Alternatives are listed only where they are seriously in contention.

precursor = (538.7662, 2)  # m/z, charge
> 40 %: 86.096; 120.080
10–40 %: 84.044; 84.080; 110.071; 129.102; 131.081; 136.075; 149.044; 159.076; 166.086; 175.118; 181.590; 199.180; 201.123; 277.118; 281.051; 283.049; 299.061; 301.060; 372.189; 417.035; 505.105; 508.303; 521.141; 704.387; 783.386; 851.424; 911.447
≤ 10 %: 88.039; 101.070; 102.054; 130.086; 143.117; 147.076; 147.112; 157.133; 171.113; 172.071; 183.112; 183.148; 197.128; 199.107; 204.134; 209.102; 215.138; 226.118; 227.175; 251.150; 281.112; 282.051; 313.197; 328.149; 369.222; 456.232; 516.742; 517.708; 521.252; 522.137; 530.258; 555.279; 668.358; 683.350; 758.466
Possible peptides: {"TPELNLDQF": 0.99}
PTMs: none; Elemental formula: C48H73N11O17; Calculated monoisotopic mass: 1075.5186 Da; Precursor mass error: -0.7 ppm; Measured neutral mass: 1075.518 Da; Specificity: one end was not made by the enzyme
Identified fragments: 166.086: y1 +F | 199.107: b2 +TP | 328.149: b3 +E | 555.279: b5 +LN | 668.358: b6 +L | 783.386: b7 +D | 911.447: b8 +Q | 277.118: y2-NH3 | 171.113: a2 | 84.044: immonium E-H2O | 86.096: immonium L/I | 88.039: immonium D | 101.070: immonium Q | 102.054: immonium E | 120.080: immonium F

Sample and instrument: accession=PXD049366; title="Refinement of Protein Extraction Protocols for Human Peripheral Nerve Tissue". The sample originates from Homo sapiens. Recorded for this sample: material: sural nerve tissue, fresh frozen; extract: RIPA buffer then 8 M urea, Bullet Blender; dose: 10000 µg tissue. Protease used: trypsin. MS instrument: Orbitrap Eclipse | fragmentation: HCD.